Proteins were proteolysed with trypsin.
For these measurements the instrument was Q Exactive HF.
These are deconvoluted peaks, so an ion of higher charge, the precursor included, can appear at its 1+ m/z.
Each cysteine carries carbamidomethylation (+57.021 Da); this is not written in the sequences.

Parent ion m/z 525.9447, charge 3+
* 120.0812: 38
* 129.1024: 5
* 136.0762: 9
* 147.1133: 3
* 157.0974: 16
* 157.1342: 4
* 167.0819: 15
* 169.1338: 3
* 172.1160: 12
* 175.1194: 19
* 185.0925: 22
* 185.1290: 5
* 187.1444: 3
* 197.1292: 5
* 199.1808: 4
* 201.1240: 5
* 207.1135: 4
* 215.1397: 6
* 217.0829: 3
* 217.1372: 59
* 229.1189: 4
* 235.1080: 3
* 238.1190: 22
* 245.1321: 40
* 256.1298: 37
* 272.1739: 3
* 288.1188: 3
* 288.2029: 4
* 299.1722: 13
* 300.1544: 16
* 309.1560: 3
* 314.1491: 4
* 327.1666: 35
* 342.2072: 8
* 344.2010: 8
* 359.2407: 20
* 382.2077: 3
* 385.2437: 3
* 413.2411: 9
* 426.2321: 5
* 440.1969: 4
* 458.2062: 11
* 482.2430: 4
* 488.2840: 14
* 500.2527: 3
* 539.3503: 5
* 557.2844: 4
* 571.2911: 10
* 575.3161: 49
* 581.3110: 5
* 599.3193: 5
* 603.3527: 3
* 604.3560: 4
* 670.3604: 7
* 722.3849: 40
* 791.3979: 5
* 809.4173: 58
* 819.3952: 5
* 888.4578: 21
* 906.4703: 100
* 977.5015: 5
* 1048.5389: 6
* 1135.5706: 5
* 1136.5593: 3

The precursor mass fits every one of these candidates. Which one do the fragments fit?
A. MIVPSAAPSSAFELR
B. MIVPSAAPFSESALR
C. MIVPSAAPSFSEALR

Answer: C, MIVPSAAPSFSEALR. Matches among the b and y ions: 12 for A, 13 for B and 15 for C.

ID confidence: very high, 99%
Assigned peaks: 120.0812 (imm(F)), 157.0974 (internal PS-CO), 157.1342 (internal AL-CO), 167.0819 (internal PS-H2O), 169.1338 (internal VP-CO), 175.1194 (y_1), 185.0925 (internal PS), 185.1290 (internal AL), 197.1292 (internal VP), 207.1135 (internal SF-CO), 217.0829 (internal SE), 217.1372 (a_2), 235.1080 (internal SF), 238.1190 (internal PSA-H2O), 245.1321 (b_2), 256.1298 (internal PSA), 288.1188 (internal SEA), 288.2029 (y_2), 327.1666 (internal PSAA), 344.2010 (b_3), 359.2407 (y_3), 488.2840 (y_4), 575.3161 (y_5), 581.3110 (b_6-H2O), 599.3193 (b_6), 670.3604 (b_7), 722.3849 (y_6), 809.4173 (y_7), 888.4578 (y_8-H2O), 906.4703 (y_8), 977.5015 (y_9), 1048.5389 (y_10), 1135.5706 (y_11)